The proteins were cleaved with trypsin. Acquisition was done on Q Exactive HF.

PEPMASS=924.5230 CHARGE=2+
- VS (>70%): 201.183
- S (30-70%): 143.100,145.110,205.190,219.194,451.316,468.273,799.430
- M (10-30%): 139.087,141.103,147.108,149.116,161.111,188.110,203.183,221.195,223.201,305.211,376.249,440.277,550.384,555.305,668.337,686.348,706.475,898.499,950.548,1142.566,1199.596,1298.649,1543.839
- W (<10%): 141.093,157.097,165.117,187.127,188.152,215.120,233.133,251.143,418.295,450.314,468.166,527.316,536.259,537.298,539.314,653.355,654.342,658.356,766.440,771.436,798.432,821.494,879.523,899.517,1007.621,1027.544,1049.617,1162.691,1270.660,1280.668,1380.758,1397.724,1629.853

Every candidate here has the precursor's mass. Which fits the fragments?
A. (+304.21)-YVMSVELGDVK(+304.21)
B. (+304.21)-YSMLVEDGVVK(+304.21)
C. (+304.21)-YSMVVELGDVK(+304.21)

(B)
The matched b and y ions number 6 for A, 18 for B and 9 for C.

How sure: 99%
Annotated peaks:
157.097,int GV
305.211,tag ion
440.277,a1
451.316,y1
468.273,b1
527.316,a2
537.298,b2-18
550.384,y2
555.305,b2
658.356,a3
668.337,b3-18
686.348,b3
706.475,y4
771.436,a4
799.430,b4
821.494,y5
898.499,b5
950.548,y6
1027.544,b6
1049.617,y7
1142.566,b7
1162.691,y8
1199.596,b8
1270.660,a9
1298.649,b9
1380.758,y10
1397.724,b10